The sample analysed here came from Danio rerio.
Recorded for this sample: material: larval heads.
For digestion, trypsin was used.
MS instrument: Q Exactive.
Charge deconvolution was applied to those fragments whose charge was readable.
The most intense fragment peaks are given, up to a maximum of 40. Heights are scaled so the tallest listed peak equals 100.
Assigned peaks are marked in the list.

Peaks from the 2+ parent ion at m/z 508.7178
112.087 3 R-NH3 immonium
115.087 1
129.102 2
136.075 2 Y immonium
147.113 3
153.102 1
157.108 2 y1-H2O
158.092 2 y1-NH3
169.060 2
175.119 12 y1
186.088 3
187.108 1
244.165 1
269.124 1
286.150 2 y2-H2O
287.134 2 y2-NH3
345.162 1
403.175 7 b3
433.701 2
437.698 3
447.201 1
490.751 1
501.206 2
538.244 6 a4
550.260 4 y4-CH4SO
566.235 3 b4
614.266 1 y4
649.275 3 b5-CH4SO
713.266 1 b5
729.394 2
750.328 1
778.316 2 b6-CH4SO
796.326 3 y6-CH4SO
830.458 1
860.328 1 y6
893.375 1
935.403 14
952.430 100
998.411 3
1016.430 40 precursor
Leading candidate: RMDYM(ox)ER
Chance of being right: 0.90
Other possibilities: nothing close
Mods: oxidation on M5 | Chemical formula: C40H65N13O14S2 | Error: -0.5 ppm | Share of listed intensity explained: 39% | Bond coverage: 5 of 6 | Species: Danio rerio | Measured neutral mass: 1015.421 Da